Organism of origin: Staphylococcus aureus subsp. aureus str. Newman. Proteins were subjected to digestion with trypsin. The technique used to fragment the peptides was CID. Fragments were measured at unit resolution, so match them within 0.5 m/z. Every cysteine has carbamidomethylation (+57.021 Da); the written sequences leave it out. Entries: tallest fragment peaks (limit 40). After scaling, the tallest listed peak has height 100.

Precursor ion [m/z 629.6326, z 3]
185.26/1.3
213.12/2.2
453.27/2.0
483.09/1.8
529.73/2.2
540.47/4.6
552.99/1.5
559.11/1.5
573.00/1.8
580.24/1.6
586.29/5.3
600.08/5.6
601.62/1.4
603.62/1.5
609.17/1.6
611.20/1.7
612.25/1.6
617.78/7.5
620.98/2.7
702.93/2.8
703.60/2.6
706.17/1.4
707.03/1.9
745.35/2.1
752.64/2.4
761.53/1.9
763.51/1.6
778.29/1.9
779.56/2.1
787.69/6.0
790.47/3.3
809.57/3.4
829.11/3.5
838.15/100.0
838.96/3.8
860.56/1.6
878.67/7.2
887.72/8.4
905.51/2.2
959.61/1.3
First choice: IVTYKFDDN(deam)GFEFYK
Match confidence: 0.98
Could also be: none
Calculated mass: 1885.8774 Da | Error: -0.8 ppm | Share of listed intensity explained: 69% | Bond coverage: 7 of 14 | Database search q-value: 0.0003 | From protein: Uncharacterized protein SAV1921 (SAV1921, Q99SW6) | Position in protein: 168-182 | Precursor neutral mass: 1885.876 Da
Peak identities:
185.26/1.3 (?)
213.12/2.2 (b2)
453.27/2.0 (?)
483.09/1.8 (?)
529.73/2.2 (?)
540.47/4.6 (b9-H2O 2+)
552.99/1.5 (?)
559.11/1.5 (?)
573.00/1.8 (?)
580.24/1.6 (?)
586.29/5.3 (y4)
600.08/5.6 (?)
601.62/1.4 (?)
603.62/1.5 (?)
609.17/1.6 (?)
611.20/1.7 (?)
612.25/1.6 (?)
617.78/7.5 (?)
620.98/2.7 (?)
702.93/2.8 (?)
703.60/2.6 (?)
706.17/1.4 (?)
707.03/1.9 (?)
745.35/2.1 (?)
752.64/2.4 (b6)
761.53/1.9 (?)
763.51/1.6 (?)
778.29/1.9 (?)
779.56/2.1 (?)
787.69/6.0 (y12 2+)
790.47/3.3 (y6)
809.57/3.4 (?)
829.11/3.5 (y13-H2O 2+)
838.15/100.0 (y13 2+)
838.96/3.8 (?)
860.56/1.6 (?)
878.67/7.2 (y14-H2O 2+)
887.72/8.4 (y14 2+)
905.51/2.2 (y7)
959.61/1.3 (?)